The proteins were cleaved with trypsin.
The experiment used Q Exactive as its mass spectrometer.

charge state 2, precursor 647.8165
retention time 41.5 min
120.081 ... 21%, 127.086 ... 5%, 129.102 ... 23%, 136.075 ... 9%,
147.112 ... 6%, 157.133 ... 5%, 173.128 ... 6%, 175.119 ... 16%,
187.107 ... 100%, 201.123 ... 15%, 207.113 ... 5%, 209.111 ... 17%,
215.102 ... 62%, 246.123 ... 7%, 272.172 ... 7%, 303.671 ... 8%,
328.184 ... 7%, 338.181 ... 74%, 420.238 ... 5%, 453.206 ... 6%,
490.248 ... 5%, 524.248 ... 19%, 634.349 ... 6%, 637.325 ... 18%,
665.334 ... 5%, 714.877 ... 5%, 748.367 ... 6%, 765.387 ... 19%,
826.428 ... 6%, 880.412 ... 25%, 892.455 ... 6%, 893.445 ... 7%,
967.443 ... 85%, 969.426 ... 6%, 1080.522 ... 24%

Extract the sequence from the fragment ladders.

Precursor at m/z 647.8165 and 2+, hence neutral mass 1293.618 Da.

We read the y series from the C-terminus, starting from water plus a proton (19.018):
y1 175.119: +156.101 = R
y2 338.181: +163.062 = Y
y3 453.206: +115.025 = D
y4 524.248: +71.042 = A
y5 637.325: +113.077 = L/I
y6 765.387: +128.062 = Q
y7 880.412: +115.025 = D
y8 967.443: +87.031 = S
y9 1080.522: +113.079 = L/I
Intact peptide (MH+) less the final y ion: 214.10 = perhaps D + V (order unknown)

From the N-terminus, the b series, with one proton (1.007) as its origin:
b2 215.102: +214.095 = perhaps D + V (order unknown)
b3 328.184: +113.082 = L/I

Combined: [214.095]LSDQLADYR. These steps give only the mass of each gap. L stands for leucine or isoleucine, which have the same mass.

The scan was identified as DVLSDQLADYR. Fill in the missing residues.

DV accounts for the 214.095 gap (calc. 214.095).
The whole peptide comes to 1293.620 Da, against 1293.618 measured.

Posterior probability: 99%
Fragment matches: 175.119 is y1, 338.181 is y2, 453.206 is y3, 524.248 is y4, 637.325 is y5, 765.387 is y6, 880.412 is y7, 967.443 is y8, 1080.522 is y9, 215.102 is b2, 328.184 is b3, 748.367 is y6-NH3, 187.107 is a2, 173.128 is int(LS-CO), 201.123 is int(LS), 136.075 is Imm-Y